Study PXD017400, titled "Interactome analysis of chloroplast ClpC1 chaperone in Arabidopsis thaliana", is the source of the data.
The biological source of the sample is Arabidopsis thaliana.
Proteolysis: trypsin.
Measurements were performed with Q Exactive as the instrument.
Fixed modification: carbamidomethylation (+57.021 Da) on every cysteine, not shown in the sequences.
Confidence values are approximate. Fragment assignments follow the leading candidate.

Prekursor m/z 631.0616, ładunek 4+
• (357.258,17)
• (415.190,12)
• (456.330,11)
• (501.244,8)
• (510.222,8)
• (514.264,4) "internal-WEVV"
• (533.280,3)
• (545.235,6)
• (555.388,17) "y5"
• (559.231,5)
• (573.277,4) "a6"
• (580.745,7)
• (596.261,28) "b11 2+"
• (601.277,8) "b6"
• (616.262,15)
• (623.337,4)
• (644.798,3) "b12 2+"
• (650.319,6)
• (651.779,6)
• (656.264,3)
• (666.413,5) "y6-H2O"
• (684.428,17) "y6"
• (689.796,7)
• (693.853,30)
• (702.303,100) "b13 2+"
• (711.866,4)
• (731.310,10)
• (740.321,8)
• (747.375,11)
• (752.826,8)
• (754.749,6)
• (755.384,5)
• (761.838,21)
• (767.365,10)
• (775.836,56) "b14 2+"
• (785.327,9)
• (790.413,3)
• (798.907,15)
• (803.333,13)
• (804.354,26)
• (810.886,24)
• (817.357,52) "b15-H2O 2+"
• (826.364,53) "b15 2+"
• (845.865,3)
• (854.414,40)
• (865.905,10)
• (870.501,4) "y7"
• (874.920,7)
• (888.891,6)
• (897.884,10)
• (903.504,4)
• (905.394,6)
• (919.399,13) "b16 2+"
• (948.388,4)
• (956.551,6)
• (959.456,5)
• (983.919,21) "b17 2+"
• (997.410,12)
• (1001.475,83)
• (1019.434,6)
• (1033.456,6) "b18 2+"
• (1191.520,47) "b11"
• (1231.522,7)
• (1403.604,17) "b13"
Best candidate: TAAYGHFGRDDPDFTWEVVKPL (prob. 90%)
Chemical formula: C117H165N29O34; Precursor mass error: +3.9 ppm; Precursor neutral mass: 2520.217 Da; Residues the ladder does not order: T1-H6, F7-D11, V19-L22